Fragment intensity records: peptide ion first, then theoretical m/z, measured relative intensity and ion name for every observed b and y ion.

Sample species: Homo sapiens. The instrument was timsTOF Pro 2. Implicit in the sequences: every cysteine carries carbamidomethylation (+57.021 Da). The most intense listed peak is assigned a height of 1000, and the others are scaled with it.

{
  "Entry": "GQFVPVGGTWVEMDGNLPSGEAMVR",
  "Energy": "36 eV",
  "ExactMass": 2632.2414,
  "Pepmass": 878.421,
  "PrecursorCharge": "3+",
  "ms2": [[333.16, 415, "b3"], [405.23, 259, "y3"], [423.71, 714, "y8(2+)"], [432.22, 347, "b4"], [476.26, 190, "y4"], [537.27, 259, "y10(2+)"], [628.35, 415, "b6"], [662.33, 163, "y6"], [742.39, 326, "b8"], [749.36, 347, "y7"], [846.41, 1000, "y8"], [959.50, 333, "y9"], [974.95, 279, "y18(2+)"], [1003.46, 224, "y19(2+)"], [1029.52, 75, "b10"], [1073.54, 313, "y10"], [1101.52, 401, "y21(2+)"], [1128.58, 333, "b11"], [1245.59, 184, "y12"], [1388.67, 184, "b13"]]
}

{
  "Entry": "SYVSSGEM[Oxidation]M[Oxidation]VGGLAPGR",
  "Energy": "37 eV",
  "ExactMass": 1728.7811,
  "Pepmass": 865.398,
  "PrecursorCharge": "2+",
  "ms2": [[232.14, 18, "y2"], [251.10, 142, "b2"], [329.19, 1000, "y3"], [350.17, 251, "b3"], [400.23, 570, "y4"], [437.20, 199, "b4"], [513.31, 96, "y5"], [524.24, 89, "b5"], [570.34, 193, "y6"], [581.26, 17, "b6"], [627.36, 478, "y7"], [710.30, 66, "b7"], [726.43, 122, "y8"], [857.33, 106, "b8"], [873.46, 65, "y9"], [1004.37, 99, "b9"], [1020.50, 105, "y10"], [1103.44, 203, "b10"], [1149.54, 94, "y11"], [1160.46, 37, "b11"], [1206.56, 243, "y12"], [1217.48, 60, "b12"], [1293.59, 86, "y13"], [1330.57, 114, "b13"], [1380.62, 79, "y14"], [1401.60, 216, "b14"], [1498.66, 39, "b15"]]
}

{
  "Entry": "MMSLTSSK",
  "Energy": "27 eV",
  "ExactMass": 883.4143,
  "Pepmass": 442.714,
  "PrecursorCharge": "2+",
  "ms2": [[234.14, 110, "y2"], [263.09, 16, "b2"], [321.18, 99, "y3"], [350.12, 111, "b3"], [422.22, 193, "y4"], [535.31, 188, "y5"], [622.34, 757, "y6"], [753.38, 1000, "y7"]]
}